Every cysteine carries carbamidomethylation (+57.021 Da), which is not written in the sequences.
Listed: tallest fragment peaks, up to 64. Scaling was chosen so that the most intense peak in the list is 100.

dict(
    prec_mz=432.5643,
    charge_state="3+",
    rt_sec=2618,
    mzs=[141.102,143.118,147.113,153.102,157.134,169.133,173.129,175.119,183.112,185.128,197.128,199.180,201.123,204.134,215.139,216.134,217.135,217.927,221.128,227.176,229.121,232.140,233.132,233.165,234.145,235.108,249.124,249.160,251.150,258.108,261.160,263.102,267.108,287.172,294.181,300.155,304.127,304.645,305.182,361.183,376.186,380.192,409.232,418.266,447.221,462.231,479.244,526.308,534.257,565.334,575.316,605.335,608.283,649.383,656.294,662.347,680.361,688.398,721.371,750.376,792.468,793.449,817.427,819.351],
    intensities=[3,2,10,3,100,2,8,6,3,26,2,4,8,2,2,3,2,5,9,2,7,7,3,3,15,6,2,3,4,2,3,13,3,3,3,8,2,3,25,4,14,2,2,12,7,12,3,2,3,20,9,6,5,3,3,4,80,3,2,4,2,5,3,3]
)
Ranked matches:
- M(+15.99)ALEFNRLASK | 80%
Fragment matches: 147.11: y1; 234.15: y2; 305.18: y3; 418.27: y4; 216.13: y2-H2O; 287.17: y3-H2O; 201.12: y4-NH3 2+

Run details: Species: Bos taurus. Sample conditions: material: anterior pituitary; treatment: high plane of nutrition; time: 21 weeks of age. Digestion enzyme: trypsin. Instrument: Q Exactive HF, HCD.